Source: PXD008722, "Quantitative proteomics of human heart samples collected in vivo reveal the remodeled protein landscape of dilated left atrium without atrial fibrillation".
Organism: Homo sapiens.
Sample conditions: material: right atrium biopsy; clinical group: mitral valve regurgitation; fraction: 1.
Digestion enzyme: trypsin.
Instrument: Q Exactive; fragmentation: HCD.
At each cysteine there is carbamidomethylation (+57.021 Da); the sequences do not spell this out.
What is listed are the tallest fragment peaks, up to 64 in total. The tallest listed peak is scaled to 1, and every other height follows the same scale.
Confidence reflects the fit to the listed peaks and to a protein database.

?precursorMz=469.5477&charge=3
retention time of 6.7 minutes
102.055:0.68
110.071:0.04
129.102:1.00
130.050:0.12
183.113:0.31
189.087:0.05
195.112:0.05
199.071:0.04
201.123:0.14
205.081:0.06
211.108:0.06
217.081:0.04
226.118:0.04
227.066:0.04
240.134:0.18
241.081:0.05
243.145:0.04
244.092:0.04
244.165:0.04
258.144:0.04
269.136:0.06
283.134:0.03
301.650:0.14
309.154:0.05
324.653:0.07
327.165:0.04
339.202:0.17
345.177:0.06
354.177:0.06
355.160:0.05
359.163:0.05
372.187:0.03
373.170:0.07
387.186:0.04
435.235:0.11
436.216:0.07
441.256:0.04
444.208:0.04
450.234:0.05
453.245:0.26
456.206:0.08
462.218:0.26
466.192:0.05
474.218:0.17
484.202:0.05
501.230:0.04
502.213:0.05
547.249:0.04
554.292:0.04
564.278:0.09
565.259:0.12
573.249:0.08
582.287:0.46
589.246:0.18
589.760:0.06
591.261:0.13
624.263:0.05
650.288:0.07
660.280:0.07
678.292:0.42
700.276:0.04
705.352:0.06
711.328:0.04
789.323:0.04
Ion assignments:
mz,ion
102.055,a(1)
582.287,b(5)-18
678.292,y(6)
462.218,y(4)
453.245,b(4)-18
240.134,int. EK-18
339.202,b(3)-18
474.218,int. ESEK
201.123,a(2)
591.261,y(5)
573.249,y(5)-18
373.170,int. KED
650.288,b(11)-18(2+)
660.280,y(6)-18
589.760,y(10)(2+)
354.177,int. KNE-18
211.108,b(2)-18
205.081,y(2)
345.177,int. SEK
502.213,int. EKED
355.160,int. KED-18
189.087,int. ES-28
711.328,b(6)-18
327.165,int. SEK-18
244.092,int. NE
258.144,int. EK
387.186,int. EKE
199.071,int. ES-18
444.208,y(4)-18
243.145,int. KN
217.081,int. ES
501.230,int. KNEE
789.323,y(7)-18
372.187,int. KNE
Interpretation: EVKNEESEKEDA
How sure: fairly confident
Modifications: none | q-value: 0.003